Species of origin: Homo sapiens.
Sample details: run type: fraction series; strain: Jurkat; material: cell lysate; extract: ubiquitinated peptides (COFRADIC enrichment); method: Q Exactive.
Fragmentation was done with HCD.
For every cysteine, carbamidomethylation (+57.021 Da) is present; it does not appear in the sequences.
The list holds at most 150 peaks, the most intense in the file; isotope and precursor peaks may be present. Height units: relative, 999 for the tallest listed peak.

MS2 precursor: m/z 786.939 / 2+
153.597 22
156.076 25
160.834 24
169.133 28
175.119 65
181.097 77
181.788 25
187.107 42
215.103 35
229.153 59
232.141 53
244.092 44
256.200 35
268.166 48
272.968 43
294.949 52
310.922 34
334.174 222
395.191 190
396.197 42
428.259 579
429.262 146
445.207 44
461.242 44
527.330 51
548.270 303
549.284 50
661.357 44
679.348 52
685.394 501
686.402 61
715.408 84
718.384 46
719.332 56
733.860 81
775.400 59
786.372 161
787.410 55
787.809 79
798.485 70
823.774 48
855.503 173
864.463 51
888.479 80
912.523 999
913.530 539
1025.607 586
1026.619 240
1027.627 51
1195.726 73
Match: [+42.0106]-DVYKIGGIGTVPVGR - 0.65 or DVYK[+42.0106]IGGIGTVPVGR - 0.35
Same sequence; the site is what is uncertain.
Ions assigned (top candidate):
| m/z | ion |
|---|---|
| 175.119 | y1+ |
| 232.141 | y2+ |
| 428.259 | y4+ |
| 429.262 | y4+ M+1 |
| 527.330 | y5+ |
| 548.270 | b4+ |
| 661.357 | b5+ |
| 685.394 | y7+ |
| 686.402 | y7+ M+1 |
| 718.384 | b6+ |
| 775.400 | b7+ |
| 798.485 | y8+ |
| 855.503 | y9+ |
| 888.479 | b8+ |
| 912.523 | y10+ |
| 913.530 | y10+ M+1 |
| 1025.607 | y11+ |
| 1026.619 | y11+ M+1 |
| 1027.627 | y11+ M+2 |